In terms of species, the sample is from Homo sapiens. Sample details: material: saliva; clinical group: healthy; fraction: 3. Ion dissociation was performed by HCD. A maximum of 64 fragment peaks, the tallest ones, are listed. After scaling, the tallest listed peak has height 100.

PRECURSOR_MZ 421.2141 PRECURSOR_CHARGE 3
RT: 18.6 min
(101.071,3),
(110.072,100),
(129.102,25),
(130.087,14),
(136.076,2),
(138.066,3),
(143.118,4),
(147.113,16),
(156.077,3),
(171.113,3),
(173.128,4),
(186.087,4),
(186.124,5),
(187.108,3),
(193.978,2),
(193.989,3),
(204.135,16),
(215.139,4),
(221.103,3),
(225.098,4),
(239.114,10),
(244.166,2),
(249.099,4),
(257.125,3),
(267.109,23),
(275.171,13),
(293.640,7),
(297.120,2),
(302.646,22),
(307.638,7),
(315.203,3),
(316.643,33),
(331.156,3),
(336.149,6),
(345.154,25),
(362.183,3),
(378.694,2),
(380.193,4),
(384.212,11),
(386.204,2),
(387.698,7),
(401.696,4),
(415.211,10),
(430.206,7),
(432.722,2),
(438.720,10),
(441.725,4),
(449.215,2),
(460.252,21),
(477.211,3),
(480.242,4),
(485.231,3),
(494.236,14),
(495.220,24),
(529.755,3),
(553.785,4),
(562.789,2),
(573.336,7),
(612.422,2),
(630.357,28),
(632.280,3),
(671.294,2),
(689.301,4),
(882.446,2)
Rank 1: HEIN(deam)HGIGQAGK
Probability correct: 99%
Other possibilities: none in contention
PTMs: deamidation on N4
Formula: C53H84N18O18
Monoisotopic mass: 1260.6211 Da
Mass error: -0.5 ppm
Share of listed intensity explained: 84%
Cleavages seen: 11 of 11
Protein match: Suprabasin (SBSN, Q6UWP8)
Protein's organism: Homo sapiens
Order not fixed by the main ion series: none
Marked peaks: imm(Q) (101.07), imm(H) (110.07), y1-H2O (129.10), y1-NH3 (130.09), internal GI-CO (143.12), y1 (147.11), internal GI (171.11), internal GQ (186.09), y2-H2O (186.12), y2-NH3 (187.11), y2 (204.14), a2 (239.11), b2-H2O (249.10), internal GQA (257.13), b2 (267.11), y3 (275.17), b5-H2O^2 (307.64), b5^2 (316.64), b6-H2O^2 (336.15), b6^2 (345.15), b3-H2O (362.18), b3 (380.19), y8^2 (384.21), y4-NH3 (386.20), b7^2 (401.70), precursor-H2O^3 (415.21), b8^2 (430.21), y9^2 (441.73), y5 (460.25), b4-H2O (477.21), b9-H2O^2 (485.23), b9^2 (494.24), b4 (495.22), b10^2 (529.76), y11-H2O^2 (553.79), y11^2 (562.79), y6 (573.34), y7 (630.36), b5 (632.28), b6-H2O (671.29), b6 (689.30), y9 (882.45)